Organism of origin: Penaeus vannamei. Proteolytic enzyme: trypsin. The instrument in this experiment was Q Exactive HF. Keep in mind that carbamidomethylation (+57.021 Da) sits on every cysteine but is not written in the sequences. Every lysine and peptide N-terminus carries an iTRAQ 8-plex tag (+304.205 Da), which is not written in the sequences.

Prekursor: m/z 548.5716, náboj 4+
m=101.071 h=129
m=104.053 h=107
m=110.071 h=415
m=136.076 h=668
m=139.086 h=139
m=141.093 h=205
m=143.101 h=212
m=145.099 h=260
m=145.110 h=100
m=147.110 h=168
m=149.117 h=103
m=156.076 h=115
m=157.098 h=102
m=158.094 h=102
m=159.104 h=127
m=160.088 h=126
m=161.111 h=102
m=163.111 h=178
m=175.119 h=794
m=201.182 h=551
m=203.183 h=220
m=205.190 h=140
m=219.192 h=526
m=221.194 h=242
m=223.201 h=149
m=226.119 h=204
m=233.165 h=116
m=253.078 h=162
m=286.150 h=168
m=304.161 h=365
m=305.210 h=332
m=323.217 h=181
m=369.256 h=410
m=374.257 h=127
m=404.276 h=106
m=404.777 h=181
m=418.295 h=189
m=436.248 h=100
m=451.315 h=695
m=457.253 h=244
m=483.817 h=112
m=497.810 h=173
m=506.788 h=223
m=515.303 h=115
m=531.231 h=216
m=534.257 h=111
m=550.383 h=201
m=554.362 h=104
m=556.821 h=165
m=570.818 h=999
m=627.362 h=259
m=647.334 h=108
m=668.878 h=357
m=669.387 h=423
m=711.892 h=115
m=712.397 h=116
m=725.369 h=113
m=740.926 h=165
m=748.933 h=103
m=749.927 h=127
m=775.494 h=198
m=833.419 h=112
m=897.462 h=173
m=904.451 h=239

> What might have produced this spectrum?
#1 REPPEVQIYPQVK, 99%

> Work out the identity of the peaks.
* 451.315 = y1
* 550.383 = y2
* 775.494 = y4
* 457.253 = b5^2
* 506.788 = b6^2
* 570.818 = b7^2
* 627.362 = b8^2
* 101.071 = imm. Q
* 136.076 = imm. Y
* 305.210 = tag ion

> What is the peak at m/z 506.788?
For m/z 506.788, the assignment is b6^2: the first 6 residues (REPPEV), charge 2+.

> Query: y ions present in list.
y1, y2 and y4.

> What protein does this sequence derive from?
Putative basement membrane-specific heparan sulfate proteoglycan core protein isoform X11 (C7M84_005268, A0A3R7SUV3), residues 993 to 1005.